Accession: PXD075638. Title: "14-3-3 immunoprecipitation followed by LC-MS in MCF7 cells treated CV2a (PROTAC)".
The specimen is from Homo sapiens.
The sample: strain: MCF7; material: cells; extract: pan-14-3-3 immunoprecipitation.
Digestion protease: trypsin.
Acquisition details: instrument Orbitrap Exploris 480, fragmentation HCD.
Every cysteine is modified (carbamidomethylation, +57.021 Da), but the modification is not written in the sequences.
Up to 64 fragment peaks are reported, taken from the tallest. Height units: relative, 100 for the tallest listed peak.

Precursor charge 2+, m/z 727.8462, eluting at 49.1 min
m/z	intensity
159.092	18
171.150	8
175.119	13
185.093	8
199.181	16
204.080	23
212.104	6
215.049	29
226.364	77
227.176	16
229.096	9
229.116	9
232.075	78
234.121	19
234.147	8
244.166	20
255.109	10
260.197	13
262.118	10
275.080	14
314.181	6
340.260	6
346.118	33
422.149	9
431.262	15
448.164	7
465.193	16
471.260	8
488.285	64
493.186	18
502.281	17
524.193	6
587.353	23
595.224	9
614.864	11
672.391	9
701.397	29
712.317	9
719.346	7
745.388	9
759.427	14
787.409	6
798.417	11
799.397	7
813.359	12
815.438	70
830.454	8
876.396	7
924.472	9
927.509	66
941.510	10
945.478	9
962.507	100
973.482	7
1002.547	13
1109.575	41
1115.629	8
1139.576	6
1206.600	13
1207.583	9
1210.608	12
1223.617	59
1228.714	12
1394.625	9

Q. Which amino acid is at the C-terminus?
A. K, lysine.

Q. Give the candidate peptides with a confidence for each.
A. ACNFFNNVGGNLK, secure, 99%

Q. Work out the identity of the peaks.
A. 204.080 a2, 229.096 int NN, 232.075 b2, 260.197 y2, 262.118 int NF, 275.080 int CN, 346.118 b3, 422.149 int CNF, 431.262 y4, 465.193 a4, 471.260 y5-NH3, 488.285 y5, 493.186 b4, 587.353 y6, 701.397 y7, 798.417 y8-NH3, 815.438 y8, 945.478 y9-NH3, 962.507 y9, 1109.575 y10, 1206.600 y11-NH3, 1223.617 y11
Apparently also in the isolation window: LDAGGNPASGLPMVR/2 at m/z 727.88, with 175.119 y1, 502.281 y4, 672.391 y6, 830.454 y8, 927.509 y9